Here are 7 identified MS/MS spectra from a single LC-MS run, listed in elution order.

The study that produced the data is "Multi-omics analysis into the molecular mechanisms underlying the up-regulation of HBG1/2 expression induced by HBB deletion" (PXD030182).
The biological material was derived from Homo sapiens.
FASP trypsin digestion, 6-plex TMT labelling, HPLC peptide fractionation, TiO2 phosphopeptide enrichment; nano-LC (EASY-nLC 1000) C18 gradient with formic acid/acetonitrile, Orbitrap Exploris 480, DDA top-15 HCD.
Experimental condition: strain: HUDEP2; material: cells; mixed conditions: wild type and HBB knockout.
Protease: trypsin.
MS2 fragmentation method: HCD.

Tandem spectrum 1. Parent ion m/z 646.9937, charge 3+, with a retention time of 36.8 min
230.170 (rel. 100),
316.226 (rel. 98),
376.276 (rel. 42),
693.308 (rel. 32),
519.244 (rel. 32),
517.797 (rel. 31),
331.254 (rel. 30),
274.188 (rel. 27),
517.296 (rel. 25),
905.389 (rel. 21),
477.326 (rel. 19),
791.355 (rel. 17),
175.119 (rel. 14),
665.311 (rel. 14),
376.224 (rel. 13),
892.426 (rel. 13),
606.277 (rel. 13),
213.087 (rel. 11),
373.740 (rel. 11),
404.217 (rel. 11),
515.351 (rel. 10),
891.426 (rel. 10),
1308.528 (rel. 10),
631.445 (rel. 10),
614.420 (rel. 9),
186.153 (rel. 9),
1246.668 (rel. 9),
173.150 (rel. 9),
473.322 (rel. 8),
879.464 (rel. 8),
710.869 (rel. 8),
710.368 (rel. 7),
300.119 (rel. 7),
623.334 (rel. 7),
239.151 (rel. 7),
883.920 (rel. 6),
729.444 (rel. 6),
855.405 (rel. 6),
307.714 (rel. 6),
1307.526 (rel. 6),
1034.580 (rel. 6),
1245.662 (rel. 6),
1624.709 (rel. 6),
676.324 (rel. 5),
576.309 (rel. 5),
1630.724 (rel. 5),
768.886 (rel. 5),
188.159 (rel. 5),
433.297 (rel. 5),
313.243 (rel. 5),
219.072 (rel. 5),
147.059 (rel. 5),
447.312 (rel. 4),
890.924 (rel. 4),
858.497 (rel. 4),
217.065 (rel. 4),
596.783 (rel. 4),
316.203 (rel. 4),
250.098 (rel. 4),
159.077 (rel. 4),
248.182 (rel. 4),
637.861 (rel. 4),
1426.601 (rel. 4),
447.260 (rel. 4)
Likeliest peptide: [+229.1629]-C[+71.0371]DSSPDSAEDVRK[+229.1629] picked at isotope +1 [strong]
Peak assignments: 230.17 (intact tag), 316.23 (y3^2), 376.28 (y1), 693.31 (b4), 519.24 (b2), 517.80 (y7^2 13C), 517.30 (y7^2), 905.39 (b6), 665.31 (a4), 376.22 (a1), 606.28 (b3), 213.09 (int PD), 373.74 (y4^2), 404.22 (b1), 515.35 (y2-NH3), 1308.53 (b10 13C), 631.45 (y3), 614.42 (y3-NH3), 1246.67 (y9 13C), 710.87 (y11^2 13C), 710.37 (y11^2), 300.12 (int SPD), 623.33 (y9^2), 729.44 (y4-NH3), 307.71 (y3-NH3^2), 1307.53 (b10), 1245.66 (y9), 858.50 (y5-NH3), 159.08 (int SA)

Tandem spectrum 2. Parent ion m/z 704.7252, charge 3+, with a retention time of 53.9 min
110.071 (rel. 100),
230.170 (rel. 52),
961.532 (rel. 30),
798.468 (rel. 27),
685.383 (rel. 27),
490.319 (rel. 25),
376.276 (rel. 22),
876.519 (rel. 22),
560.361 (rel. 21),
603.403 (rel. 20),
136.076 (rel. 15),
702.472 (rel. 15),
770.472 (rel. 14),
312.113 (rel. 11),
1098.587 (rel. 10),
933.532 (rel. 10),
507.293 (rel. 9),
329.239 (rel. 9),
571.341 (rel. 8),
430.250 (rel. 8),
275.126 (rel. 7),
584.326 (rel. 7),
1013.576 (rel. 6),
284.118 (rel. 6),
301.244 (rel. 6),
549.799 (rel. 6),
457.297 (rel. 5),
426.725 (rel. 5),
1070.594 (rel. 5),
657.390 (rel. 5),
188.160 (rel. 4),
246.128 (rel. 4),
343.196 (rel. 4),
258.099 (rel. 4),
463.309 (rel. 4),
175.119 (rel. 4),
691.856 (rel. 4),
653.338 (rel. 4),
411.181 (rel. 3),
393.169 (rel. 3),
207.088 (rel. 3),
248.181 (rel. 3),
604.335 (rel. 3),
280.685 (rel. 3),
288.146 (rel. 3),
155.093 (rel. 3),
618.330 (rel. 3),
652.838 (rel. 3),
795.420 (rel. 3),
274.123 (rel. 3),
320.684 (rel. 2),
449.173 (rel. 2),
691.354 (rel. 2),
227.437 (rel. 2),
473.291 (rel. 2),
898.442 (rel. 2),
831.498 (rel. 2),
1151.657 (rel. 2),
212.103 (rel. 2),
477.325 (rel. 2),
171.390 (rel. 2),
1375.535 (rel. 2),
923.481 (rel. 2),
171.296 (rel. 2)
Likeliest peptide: [+229.1629]-VQNNLYHHC[+71.0371]VINK[+229.1629] picked at isotope +1 [strong]
Peak assignments: 110.07 (imm. H), 230.17 (intact tag), 961.53 (b6), 798.47 (b5), 685.38 (b4), 490.32 (y2), 376.28 (y1), 876.52 (y5), 603.40 (y3), 136.08 (imm. Y), 702.47 (y4), 770.47 (a5), 312.11 (int HC[+71.0371]), 1098.59 (b7), 933.53 (a6), 507.29 (y6^2), 329.24 (b1), 571.34 (b3), 430.25 (y5-NH3^2), 275.13 (int HH), 1013.58 (y6), 284.12 (int HC[+71.0371]-CO), 301.24 (a1), 549.80 (b7^2), 457.30 (b2), 1070.59 (a7), 657.39 (a4), 246.13 (int C[+71.0371]V-CO), 411.18 (int HC[+71.0371]V), 618.33 (b8^2), 274.12 (int C[+71.0371]V), 449.17 (int HHC[+71.0371]), 473.29 (y2-NH3)

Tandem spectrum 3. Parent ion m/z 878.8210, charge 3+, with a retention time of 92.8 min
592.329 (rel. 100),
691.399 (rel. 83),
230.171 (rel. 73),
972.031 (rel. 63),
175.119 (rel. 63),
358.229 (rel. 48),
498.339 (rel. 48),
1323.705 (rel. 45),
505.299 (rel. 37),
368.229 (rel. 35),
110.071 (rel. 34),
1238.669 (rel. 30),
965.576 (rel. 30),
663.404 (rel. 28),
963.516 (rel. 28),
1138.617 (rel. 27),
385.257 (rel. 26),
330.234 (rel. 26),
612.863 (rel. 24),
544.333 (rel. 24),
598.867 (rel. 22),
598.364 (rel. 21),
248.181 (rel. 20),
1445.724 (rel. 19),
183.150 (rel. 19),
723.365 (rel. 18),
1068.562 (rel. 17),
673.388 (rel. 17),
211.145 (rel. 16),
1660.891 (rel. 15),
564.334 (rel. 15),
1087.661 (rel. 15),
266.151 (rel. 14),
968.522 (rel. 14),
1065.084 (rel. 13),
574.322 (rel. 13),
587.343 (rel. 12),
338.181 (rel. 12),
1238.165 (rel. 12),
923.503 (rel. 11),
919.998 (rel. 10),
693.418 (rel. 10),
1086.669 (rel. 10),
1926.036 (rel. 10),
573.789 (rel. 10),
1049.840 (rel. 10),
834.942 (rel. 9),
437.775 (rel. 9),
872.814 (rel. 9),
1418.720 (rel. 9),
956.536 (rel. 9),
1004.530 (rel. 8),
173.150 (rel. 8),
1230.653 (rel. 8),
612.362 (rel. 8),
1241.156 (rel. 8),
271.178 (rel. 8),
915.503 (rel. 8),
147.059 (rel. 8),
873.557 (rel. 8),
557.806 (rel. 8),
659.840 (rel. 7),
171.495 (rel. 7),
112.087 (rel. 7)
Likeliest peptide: [+229.1629]-QFSVPPAPTRPSC[+71.0371]PAVAEIPLR picked at isotope +1 [strong]
Peak assignments: 592.33 (b3), 691.40 (b4), 230.17 (intact tag), 972.03 (y18^2), 175.12 (y1), 358.23 (b1), 498.34 (y4), 1323.71 (y12), 505.30 (b2), 368.23 (y3-NH3), 965.58 (y9), 663.40 (a4), 963.52 (y18-NH3^2), 1138.62 (y21^2), 385.26 (y3), 330.23 (a1), 183.15 (int IP-CO), 1068.56 (b18^2), 673.39 (b4-H2O), 211.15 (int IP), 1660.89 (y15-NH3), 564.33 (a3), 266.15 (int PPA), 968.52 (b16^2), 1065.08 (y20^2), 574.32 (b3-H2O), 923.50 (y17^2), 1926.04 (y18-NH3), 834.94 (b13^2), 872.81 (precursor-NH3^3), 956.54 (b7), 271.18 (y2-NH3), 112.09 (imm. R-NH3)

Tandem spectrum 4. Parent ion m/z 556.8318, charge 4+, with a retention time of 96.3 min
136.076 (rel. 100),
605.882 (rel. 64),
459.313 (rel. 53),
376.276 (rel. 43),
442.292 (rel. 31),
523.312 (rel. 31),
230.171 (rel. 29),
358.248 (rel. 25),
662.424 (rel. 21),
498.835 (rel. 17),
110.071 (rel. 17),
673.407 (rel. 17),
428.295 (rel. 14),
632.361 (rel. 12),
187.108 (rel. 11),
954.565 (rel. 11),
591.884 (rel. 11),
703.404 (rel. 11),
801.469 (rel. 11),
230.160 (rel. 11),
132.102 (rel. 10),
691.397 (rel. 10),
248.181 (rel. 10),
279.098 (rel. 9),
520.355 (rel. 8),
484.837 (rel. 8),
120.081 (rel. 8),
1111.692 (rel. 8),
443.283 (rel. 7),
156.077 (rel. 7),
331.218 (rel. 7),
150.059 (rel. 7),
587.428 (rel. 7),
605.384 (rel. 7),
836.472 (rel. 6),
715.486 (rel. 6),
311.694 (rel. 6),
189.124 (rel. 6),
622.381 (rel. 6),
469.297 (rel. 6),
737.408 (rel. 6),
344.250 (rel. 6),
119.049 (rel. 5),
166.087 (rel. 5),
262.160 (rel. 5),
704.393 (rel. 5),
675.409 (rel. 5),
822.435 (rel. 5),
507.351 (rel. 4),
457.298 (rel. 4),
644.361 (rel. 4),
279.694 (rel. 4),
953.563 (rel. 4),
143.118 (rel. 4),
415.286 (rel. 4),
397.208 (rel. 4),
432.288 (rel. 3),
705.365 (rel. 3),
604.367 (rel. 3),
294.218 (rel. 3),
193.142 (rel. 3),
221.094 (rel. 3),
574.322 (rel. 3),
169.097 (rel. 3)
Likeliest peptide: [+229.1629]-K[+229.1629]QPALDVLYDVM[+15.9949]K[+229.1629] picked at isotope +1 [very strong]
Peak assignments: 136.08 (imm. Y), 605.88 (b7^2), 459.31 (y2-CH4SO), 376.28 (y1), 442.29 (b4^2), 523.31 (y2), 230.17 (intact tag), 358.25 (b2^2), 662.42 (b8^2), 498.84 (b5^2), 673.41 (y4-CH4SO), 801.47 (b10^2), 230.16 (y2-CH4SO^2), 279.10 (int YD), 1111.69 (b6), 587.43 (b1), 836.47 (y5-CH4SO), 715.49 (b2), 311.69 (y3^2), 622.38 (y3), 737.41 (y4), 262.16 (y2^2), 279.69 (y3-CH4SO^2), 397.21 (int PALD), 604.37 (y3-H2O), 294.22 (b1^2), 169.10 (int PA)

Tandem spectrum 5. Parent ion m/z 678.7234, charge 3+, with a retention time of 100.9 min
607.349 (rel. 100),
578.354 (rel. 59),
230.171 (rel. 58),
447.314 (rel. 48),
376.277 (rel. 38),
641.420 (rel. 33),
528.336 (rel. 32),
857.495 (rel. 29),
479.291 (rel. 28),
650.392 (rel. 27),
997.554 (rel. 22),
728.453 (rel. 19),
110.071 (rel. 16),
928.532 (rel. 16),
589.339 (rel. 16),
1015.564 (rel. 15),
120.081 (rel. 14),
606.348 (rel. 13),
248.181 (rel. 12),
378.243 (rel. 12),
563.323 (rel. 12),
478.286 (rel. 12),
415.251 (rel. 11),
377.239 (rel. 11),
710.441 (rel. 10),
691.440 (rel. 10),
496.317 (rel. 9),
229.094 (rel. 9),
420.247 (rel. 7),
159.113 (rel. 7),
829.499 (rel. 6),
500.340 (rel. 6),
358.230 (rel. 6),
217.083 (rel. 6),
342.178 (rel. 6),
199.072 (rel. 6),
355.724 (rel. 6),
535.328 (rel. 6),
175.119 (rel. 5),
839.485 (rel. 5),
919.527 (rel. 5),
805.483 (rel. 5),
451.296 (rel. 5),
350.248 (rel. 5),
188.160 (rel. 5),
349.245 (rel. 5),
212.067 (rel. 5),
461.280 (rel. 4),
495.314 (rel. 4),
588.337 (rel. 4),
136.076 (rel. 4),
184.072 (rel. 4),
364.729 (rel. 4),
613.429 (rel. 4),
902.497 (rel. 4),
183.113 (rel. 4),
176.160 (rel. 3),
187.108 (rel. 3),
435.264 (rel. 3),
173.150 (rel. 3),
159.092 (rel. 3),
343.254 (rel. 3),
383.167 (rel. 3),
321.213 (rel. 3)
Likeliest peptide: [+229.1629]-QGLLSEASVNNLMAK[+229.1629] picked at isotope +1 [very strong]
Peak assignments: 578.35 (y3), 230.17 (intact tag), 447.31 (y2), 376.28 (y1), 641.42 (b4), 528.34 (b3), 857.50 (b6), 997.55 (b8-H2O), 728.45 (b5), 928.53 (b7), 1015.56 (b8), 415.25 (b2), 710.44 (b5-H2O), 691.44 (y4), 229.09 (int NN), 159.11 (int SV-CO), 829.50 (a6), 500.34 (a3), 358.23 (b1), 217.08 (int SE), 342.18 (int NNL), 199.07 (int SE-H2O), 839.49 (b6-H2O), 919.53 (y6), 805.48 (y5), 613.43 (a4), 902.50 (y6-NH3), 187.11 (int SV)

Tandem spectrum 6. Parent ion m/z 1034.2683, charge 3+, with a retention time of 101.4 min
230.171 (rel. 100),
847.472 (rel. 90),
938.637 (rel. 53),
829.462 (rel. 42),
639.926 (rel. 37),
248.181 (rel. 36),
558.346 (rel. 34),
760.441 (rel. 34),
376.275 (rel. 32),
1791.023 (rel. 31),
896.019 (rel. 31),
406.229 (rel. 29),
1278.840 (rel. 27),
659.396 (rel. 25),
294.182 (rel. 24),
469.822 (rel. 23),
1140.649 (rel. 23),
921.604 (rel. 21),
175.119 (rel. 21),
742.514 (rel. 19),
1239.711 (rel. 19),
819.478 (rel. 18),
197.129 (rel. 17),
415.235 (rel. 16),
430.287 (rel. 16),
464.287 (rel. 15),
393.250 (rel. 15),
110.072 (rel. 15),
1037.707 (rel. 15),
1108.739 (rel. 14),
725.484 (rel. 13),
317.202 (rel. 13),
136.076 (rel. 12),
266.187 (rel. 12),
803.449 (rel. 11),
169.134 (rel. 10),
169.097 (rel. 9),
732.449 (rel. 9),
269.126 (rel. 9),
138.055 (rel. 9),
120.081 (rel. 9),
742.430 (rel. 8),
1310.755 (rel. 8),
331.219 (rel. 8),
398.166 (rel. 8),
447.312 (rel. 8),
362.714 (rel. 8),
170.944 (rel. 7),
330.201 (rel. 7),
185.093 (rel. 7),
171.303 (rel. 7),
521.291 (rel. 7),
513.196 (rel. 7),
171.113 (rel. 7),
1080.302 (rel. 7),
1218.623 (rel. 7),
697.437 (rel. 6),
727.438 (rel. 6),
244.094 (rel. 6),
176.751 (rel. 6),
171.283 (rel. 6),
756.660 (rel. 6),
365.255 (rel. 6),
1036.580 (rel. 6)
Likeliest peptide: [+229.1629]-SLQTTSPPVVAPGNEN[+0.9840]GLAVPVPLRK[+229.1629] [strong]
Peak assignments: 230.17 (intact tag), 847.47 (b6), 938.64 (y6), 829.46 (b6-H2O), 639.93 (y10^2), 558.35 (b3), 760.44 (b5), 376.28 (y1), 1791.02 (y15), 896.02 (y15^2), 1278.84 (y10), 659.40 (b4), 294.18 (int PPV), 469.82 (y6^2), 1140.65 (b9), 921.60 (y6-NH3), 742.51 (y4), 1239.71 (b10), 819.48 (a6), 197.13 (int PV), 430.29 (b2), 464.29 (int PPVVA), 393.25 (int PPVV), 1037.71 (y7), 1108.74 (y8), 725.48 (y4-NH3), 317.20 (b1), 169.13 (int PV-CO), 169.10 (int AP), 732.45 (a5), 269.13 (int PGN), 742.43 (b5-H2O), 1310.76 (b11), 398.17 (int PGNE), 185.09 (int SP), 513.20 (int PGNEN[+0.9840]), 171.11 (int VA), 697.44 (y11^2), 244.09 (int NE)

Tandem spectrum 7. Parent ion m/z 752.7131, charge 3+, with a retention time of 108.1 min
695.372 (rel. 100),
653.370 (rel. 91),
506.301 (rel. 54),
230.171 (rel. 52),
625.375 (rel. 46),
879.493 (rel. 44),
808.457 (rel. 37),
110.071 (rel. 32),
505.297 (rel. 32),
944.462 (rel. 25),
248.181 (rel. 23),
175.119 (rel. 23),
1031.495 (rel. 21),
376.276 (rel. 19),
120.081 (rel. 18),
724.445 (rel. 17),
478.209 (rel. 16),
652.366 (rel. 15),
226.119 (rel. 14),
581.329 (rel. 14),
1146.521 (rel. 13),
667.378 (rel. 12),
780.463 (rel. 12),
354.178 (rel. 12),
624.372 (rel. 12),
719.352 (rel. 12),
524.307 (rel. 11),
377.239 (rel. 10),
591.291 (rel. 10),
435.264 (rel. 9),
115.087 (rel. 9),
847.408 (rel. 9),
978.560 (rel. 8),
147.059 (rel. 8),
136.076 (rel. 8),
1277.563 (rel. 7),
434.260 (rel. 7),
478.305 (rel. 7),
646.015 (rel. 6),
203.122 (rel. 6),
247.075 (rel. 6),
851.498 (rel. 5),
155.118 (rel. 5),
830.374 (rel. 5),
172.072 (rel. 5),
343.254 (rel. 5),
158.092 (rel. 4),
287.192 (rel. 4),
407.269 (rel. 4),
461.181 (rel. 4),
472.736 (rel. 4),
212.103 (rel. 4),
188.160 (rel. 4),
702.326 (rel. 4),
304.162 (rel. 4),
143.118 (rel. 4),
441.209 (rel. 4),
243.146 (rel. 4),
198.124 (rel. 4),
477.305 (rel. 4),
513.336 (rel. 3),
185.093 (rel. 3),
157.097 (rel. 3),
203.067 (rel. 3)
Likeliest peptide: [+229.1629]-FFGNLAVMDSPQQIC[+71.0371]ER picked at isotope +1 [strong]
Peak assignments: 695.37 (b4), 506.30 (b2-H2O), 230.17 (intact tag), 879.49 (b6), 808.46 (b5), 944.46 (y7), 175.12 (y1), 1031.50 (y8), 120.08 (imm. F), 478.21 (y3), 226.12 (int PQ), 581.33 (b3), 1146.52 (y9), 667.38 (a4), 780.46 (a5), 354.18 (int PQQ), 719.35 (y5), 524.31 (b2), 377.24 (b1), 591.29 (y4), 847.41 (y6), 978.56 (b7), 1277.56 (y10), 247.08 (int MD), 851.50 (a6), 172.07 (int GN), 158.09 (y1-NH3), 461.18 (y3-NH3), 472.74 (y7^2), 702.33 (y5-NH3), 304.16 (y2), 441.21 (int SPQQ), 198.12 (int PQ-CO), 185.09 (int SP), 157.10 (int SP-CO), 203.07 (int DS)